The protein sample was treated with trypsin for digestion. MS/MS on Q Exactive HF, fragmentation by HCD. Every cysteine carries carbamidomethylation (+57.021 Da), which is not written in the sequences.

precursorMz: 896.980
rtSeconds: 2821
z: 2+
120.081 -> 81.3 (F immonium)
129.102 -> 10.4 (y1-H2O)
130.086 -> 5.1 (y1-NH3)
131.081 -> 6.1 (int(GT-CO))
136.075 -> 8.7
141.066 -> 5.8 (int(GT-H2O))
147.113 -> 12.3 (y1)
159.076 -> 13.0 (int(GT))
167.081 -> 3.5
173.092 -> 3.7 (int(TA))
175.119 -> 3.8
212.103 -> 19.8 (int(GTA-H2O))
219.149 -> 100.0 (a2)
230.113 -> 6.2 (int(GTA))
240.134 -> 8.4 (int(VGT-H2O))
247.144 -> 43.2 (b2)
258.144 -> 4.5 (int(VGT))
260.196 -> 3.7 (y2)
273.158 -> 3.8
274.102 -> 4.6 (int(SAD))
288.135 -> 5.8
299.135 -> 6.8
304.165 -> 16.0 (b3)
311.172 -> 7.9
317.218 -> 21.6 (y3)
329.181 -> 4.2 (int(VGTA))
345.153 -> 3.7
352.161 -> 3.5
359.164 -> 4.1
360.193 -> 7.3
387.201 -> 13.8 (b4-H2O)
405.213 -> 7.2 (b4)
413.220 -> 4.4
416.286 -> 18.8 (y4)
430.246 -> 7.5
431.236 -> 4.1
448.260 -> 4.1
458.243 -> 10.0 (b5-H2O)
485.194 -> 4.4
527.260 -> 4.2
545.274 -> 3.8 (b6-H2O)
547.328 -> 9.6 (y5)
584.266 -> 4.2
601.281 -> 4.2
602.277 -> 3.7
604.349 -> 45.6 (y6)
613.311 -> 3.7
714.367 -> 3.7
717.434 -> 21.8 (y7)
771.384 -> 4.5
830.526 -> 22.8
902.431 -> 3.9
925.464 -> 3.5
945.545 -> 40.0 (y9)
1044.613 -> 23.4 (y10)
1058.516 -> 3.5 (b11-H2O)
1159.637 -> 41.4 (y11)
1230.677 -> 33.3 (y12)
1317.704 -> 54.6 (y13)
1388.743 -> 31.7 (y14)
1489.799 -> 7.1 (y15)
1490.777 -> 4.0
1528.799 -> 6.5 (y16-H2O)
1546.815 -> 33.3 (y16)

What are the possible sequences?
1) FVGTASADVDLLGMVGIK - 99%

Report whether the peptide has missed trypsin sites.
Zero missed sites.

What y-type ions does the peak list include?
y1, y2, y3, y4, y5, y6, y7, y9, y10, y11, y12, y13, y14, y15 and y16.

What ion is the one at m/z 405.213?
m/z 405.213, ion b4, the first 4 residues (FVGT), charge 1+.